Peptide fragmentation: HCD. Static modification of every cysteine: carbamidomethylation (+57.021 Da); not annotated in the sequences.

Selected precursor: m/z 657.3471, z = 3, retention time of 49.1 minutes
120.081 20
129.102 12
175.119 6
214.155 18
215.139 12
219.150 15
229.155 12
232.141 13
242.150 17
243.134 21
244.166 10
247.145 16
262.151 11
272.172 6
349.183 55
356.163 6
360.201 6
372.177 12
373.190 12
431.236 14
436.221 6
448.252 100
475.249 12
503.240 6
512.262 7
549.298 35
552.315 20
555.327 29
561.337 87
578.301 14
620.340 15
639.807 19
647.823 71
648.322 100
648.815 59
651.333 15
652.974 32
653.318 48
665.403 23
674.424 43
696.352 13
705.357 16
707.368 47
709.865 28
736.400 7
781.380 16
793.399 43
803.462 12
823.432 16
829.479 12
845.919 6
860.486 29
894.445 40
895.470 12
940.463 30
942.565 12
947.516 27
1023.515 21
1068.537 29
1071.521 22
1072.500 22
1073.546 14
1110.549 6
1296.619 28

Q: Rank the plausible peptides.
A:
- KPYFTVSAESGELLVSSR (99%)

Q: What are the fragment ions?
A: 175.119 is y1+; 262.151 is y2+; 349.183 is y3+; 448.252 is y4+; 561.337 is y5+; 674.424 is y6+; 803.462 is y7+; 860.486 is y8+; 947.516 is y9+; 736.400 is b6+; 823.432 is b7+; 1023.515 is b9+; 512.262 is b9++; 1110.549 is b10+; 1296.619 is b12+; 648.815 is b12++; 705.357 is b13++; 639.807 is b12-H2O++; 696.352 is b13-H2O++; 120.081 is imm F